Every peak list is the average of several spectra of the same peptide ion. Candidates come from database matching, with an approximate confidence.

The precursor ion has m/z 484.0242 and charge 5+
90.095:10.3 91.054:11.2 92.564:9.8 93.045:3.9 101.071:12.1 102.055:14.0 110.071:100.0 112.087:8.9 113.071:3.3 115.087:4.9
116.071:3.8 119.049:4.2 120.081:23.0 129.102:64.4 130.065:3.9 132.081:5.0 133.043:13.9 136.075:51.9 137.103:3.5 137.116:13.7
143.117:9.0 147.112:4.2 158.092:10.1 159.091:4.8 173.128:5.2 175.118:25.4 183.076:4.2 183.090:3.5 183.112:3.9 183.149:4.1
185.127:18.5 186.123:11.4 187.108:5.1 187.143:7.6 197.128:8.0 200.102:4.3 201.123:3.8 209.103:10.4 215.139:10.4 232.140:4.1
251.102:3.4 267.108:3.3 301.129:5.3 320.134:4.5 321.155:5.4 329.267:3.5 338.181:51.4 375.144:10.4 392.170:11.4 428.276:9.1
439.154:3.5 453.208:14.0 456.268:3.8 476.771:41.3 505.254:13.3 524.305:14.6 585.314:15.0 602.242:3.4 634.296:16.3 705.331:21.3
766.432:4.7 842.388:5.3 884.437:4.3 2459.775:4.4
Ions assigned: 101.071 (imm. Q) | 102.055 (imm. E) | 110.071 (imm. H) | 112.087 (imm. R-NH3) | 133.043 (a(1)) | 136.075 (imm. Y) | 158.092 (y(1)-NH3) | 159.091 (imm. W) | 175.118 (y(1)) | 232.140 (y(2)) | 375.144 (y(3)-NH3) | 392.170 (y(3)) | 505.254 (y(4)) | 634.296 (y(5)) | 705.331 (y(6)) | 842.388 (y(7))
What it could be:
#1 C[+57.0215]WHYTQDVGKVAEHAEIC[+57.0215]GR, 90%
Modified residues: carbamidomethylation on C1 and carbamidomethylation on C18
Explained intensity: 41%
Bond coverage: 7 of 19
Protein: Isoleucine--tRNA ligase (ileS, P00956)

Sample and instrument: organism=Escherichia coli. Method used for fragmentation: HCD.